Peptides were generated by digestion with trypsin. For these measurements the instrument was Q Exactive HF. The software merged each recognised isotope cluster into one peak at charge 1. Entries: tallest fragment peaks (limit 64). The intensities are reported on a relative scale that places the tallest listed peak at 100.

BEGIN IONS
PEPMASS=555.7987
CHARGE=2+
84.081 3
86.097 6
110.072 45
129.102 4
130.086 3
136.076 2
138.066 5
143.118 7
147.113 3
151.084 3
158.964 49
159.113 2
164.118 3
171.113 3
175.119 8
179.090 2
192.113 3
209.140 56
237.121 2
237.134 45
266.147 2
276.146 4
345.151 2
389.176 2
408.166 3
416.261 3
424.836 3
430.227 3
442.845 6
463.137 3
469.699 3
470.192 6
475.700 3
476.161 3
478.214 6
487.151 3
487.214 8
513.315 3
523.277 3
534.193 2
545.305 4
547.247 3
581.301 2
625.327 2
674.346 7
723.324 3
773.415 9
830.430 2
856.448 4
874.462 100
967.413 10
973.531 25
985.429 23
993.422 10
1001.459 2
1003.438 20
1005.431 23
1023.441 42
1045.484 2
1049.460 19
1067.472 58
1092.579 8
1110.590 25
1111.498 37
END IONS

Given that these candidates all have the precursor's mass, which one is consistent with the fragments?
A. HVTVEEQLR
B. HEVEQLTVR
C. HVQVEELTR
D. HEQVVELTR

A - HVTVEEQLR. Ion types: b and y; matched: 8 for A, 2 for B, 4 for C and 2 for D.

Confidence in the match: almost certain, 99%
Identified fragments: 874.462 = y7+; 209.140 = a2+; 237.134 = b2+; 110.072 = H immonium; 973.531 = y8+; 1110.590 = p+; 773.415 = y6+; 175.119 = y1+; 674.346 = y5+; 86.097 = L/I immonium; 545.305 = y4+; 856.448 = y7-H2O+; 416.261 = y3+